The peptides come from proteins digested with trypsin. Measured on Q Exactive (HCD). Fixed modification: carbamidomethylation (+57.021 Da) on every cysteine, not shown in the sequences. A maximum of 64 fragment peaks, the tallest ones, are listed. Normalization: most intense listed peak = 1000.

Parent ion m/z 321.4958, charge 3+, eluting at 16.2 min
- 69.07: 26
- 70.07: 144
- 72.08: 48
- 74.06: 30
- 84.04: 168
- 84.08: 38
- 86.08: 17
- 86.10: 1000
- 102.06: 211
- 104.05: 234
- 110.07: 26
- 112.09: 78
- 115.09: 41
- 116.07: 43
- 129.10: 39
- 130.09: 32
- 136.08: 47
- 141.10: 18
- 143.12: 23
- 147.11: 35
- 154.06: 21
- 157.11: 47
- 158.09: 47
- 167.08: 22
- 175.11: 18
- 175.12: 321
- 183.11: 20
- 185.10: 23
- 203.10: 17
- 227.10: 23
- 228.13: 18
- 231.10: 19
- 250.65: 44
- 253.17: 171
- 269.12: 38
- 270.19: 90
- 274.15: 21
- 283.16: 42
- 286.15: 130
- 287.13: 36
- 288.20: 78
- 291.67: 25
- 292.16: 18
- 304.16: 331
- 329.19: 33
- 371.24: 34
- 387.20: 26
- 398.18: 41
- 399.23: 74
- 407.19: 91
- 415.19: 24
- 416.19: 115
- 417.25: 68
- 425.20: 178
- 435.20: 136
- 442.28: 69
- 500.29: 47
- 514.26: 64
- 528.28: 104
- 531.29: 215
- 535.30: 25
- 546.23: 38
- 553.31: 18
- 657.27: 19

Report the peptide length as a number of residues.
7 residues long.

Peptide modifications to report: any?
None to report.

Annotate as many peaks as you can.
84.04: imm. E-H2O
86.10: imm. L/I
102.06: imm. E
104.05: imm. M
112.09: imm. R-NH3
157.11: y1-H2O
158.09: y1-NH3
175.12: y1
253.17: b2-NH3
270.19: b2
286.15: y2-H2O
287.13: y2-NH3
304.16: y2
371.24: a3
399.23: b3
415.19: internal-REE
416.19: y6-H2O++
425.20: y6++
435.20: y3
500.29: a4
528.28: b4
546.23: y4-H2O

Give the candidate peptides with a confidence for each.
LREEMER (99%)

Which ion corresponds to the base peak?
That's imm. L/I at m/z 86.10, in other words the immonium ion of leucine or isoleucine.

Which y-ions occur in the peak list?
y1, y2, y3 and y6.

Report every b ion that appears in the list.
b2, b3 and b4.

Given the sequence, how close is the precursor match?
The expected m/z is 321.4956, making the error +0.5 ppm.